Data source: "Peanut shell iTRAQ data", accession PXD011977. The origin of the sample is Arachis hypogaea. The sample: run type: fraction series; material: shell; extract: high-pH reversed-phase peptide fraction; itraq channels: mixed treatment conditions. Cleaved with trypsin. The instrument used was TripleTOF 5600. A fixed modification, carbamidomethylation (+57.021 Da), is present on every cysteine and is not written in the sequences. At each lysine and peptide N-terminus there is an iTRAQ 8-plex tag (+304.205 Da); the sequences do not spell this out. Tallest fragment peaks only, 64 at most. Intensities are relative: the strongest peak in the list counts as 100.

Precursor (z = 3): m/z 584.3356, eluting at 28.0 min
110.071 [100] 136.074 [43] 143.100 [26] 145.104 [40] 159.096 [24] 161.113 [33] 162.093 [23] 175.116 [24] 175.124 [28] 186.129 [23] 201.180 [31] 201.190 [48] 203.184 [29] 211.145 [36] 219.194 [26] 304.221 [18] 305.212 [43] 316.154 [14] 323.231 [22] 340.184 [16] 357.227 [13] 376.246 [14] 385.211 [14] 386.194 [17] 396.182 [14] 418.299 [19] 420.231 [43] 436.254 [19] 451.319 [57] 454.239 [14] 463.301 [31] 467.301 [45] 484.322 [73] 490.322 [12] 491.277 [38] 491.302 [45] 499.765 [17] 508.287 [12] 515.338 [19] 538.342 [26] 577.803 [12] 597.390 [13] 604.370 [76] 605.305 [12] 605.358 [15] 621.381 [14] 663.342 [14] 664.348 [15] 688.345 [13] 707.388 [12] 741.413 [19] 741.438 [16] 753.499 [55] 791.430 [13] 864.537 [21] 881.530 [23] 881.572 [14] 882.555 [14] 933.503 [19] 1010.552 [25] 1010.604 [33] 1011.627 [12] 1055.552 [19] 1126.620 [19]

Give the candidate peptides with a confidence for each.
WIHEQGVIPIVR (near certain)

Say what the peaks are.
175.116 = y1 | 484.322 = y4 | 597.390 = y5 | 753.499 = y7 | 881.572 = y8 | 1010.604 = y9 | 491.302 = b1 | 604.370 = b2 | 741.438 = b3 | 499.765 = b5(2+) | 1055.552 = b6 | 577.803 = b7(2+) | 467.301 = y4-NH3 | 864.537 = y8-NH3 | 491.277 = b5-NH3(2+) | 463.301 = a1 | 110.071 = imm(H) | 305.212 = intact tag

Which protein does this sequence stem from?
NADP-dependent oxidoreductase domain-containing protein (Ahy_B05g075639, A0A444Z1P4), residues 254 to 265.

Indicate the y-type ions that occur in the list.
y1, y4, y5, y7, y8 and y9.